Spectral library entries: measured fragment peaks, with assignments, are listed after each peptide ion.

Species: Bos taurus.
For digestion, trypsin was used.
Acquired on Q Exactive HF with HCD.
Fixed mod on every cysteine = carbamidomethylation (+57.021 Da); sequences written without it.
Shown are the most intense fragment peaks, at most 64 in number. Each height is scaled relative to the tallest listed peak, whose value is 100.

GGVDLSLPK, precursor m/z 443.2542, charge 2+
110.071 <9>
120.081 <15>
129.102 <25> y1-H2O
136.075 <6>
147.113 <16> y1
157.097 <9>
157.134 <11>
159.092 <7>
171.112 <5>
173.128 <8>
175.119 <27>
185.093 <7>
185.128 <12>
185.166 <6>
197.128 <17>
199.180 <11>
201.123 <16>
211.146 <5>
214.121 <8> b3
215.106 <5>
215.141 <33>
221.084 <15>
225.125 <5>
226.119 <9>
226.155 <12> y2-H2O
227.177 <5>
227.482 <6>
229.118 <11>
239.097 <8>
242.152 <7>
243.136 <6>
244.133 <8>
244.165 <100> y2
256.167 <8>
257.163 <5>
258.144 <9>
272.126 <5> GVD internal
275.173 <6>
278.120 <6>
298.139 <11> DLS-H2O internal
316.149 <12> DLS internal
329.144 <5> b4
338.207 <6>
341.143 <6>
357.248 <8> y3
359.155 <10>
361.197 <11>
388.255 <5>
458.214 <6>
459.295 <7>
472.242 <15>
475.238 <14>
496.288 <6>
530.328 <22>
546.285 <6>
557.364 <14> y5
625.332 <6>
643.413 <12>
658.345 <5>
672.389 <52> y6
743.348 <15>
770.451 <10>
786.484 <5>
787.485 <10>
Est. probability: 99%

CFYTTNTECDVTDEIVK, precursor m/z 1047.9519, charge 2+
110.071 <15>
116.404 <9>
116.500 <11>
116.515 <6>
129.101 <8> y1-H2O
133.043 <7> a1
136.075 <11> imm(Y)
147.112 <12> y1
155.118 <11>
159.092 <27>
175.119 <11>
185.092 <6>
189.104 <7>
203.121 <16>
216.100 <8>
217.099 <6>
227.484 <17>
234.147 <8>
246.183 <7> y2
265.120 <8>
280.112 <100> a2
303.177 <18>
308.106 <67> b2
359.265 <7> y3
443.175 <8> a3
471.168 <35> b3
488.304 <13> y4
523.215 <6>
554.209 <7> b4-H2O
603.335 <7> y5
604.252 <6>
610.250 <9>
704.382 <19> y6
786.319 <7>
796.313 <7>
803.449 <11> y7
814.321 <12>
885.375 <6>
918.466 <10> y8
934.411 <8>
942.397 <6>
949.409 <8>
977.391 <10>
1019.485 <9>
1020.487 <24>
1029.562 <8>
1030.515 <12>
1078.501 <22> y9
1080.476 <8>
1105.469 <9>
1170.971 <7>
1171.490 <8>
1207.545 <13> y10
1220.495 <19>
1308.594 <17> y11
1319.564 <7>
1405.622 <6> y12-NH3
1422.643 <22> y12
1456.612 <9>
1506.678 <6> y13-NH3
1523.677 <23> y13
1571.694 <7>
1624.739 <18> y14
1787.804 <8> y15
Est. probability: 99%

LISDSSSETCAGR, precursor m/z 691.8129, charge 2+
110.071 <12>
129.102 <33>
130.087 <11>
147.113 <26>
175.119 <28> y1
199.180 <84> a2
204.080 <14>
212.103 <20>
215.048 <12>
227.176 <19> b2
227.493 <8>
232.075 <39>
246.182 <16>
303.111 <19>
314.095 <7>
331.208 <18>
332.206 <9>
360.224 <13>
361.119 <7>
419.183 <8>
432.154 <14>
446.238 <9>
560.282 <8>
564.253 <13> y5
573.332 <9>
576.308 <8>
577.266 <10>
627.797 <8>
654.298 <8>
656.318 <9>
662.305 <10>
674.336 <11>
675.298 <10>
682.292 <9>
682.845 <13>
683.339 <18>
684.359 <9>
701.391 <19>
780.329 <18> y7
810.350 <7>
822.479 <10>
823.485 <19>
838.451 <31>
862.422 <7>
867.357 <16> y8
901.428 <15>
906.438 <8>
919.441 <17>
924.391 <13>
951.545 <16>
954.390 <26> y9
976.514 <9>
1023.469 <15>
1024.457 <9>
1066.509 <11>
1069.420 <16> y10
1080.563 <9>
1137.508 <18>
1138.465 <16>
1151.604 <15>
1153.550 <25>
1156.449 <100> y11
1236.568 <9>
1254.585 <15>
Est. probability: 99%

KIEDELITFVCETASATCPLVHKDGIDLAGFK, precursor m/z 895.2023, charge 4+
120.081 <40> imm(F)
129.103 <10> y1-H2O
133.043 <11> imm(C(cam))
147.113 <7> y1
221.129 <6> TF-CO internal
225.196 <13>
228.134 <7>
249.124 <11> TF internal
259.092 <13>
262.086 <12> TC internal
290.081 <17> CE internal
351.203 <9> y3
373.118 <17> CET-H2O internal
391.126 <10> CET internal
422.242 <9> y4
462.755 <14> b8-H2O^2
468.206 <13>
486.215 <9>
535.323 <14> y5
536.290 <11> b9-H2O^2
571.306 <12>
596.293 <13>
599.301 <7>
711.344 <6>
728.380 <20> b6
755.425 <18> y14^2
820.454 <23> y8
835.440 <12> y15^2
841.467 <30> b7
885.964 <22> y16^2
921.482 <16> y17^2
924.505 <26> b8-H2O
925.497 <10> b8-NH3
935.484 <29> y9
942.512 <28> b8
964.996 <48> y18^2
967.446 <58>
1000.515 <28> y19^2
1042.541 <9>
1051.044 <26> y20^2
1063.574 <15> y10
1071.568 <11> b9-H2O
1080.524 <17>
1089.580 <35> b9
1106.551 <7> y21-H2O^2
1115.575 <14> y21^2
1116.060 <12>
1116.544 <8>
1186.573 <7> y22-H2O^2
1188.646 <33> b10
1190.670 <6>
1191.588 <100>
1195.581 <20> y22^2
1200.635 <28> y11
1227.598 <24>
1274.641 <7>
1298.638 <10>
1299.682 <9>
1361.691 <6>
1399.682 <7> b25-NH3^2
1418.717 <13>
1419.703 <8>
1509.845 <14> y14
1537.640 <12>
Est. probability: 99%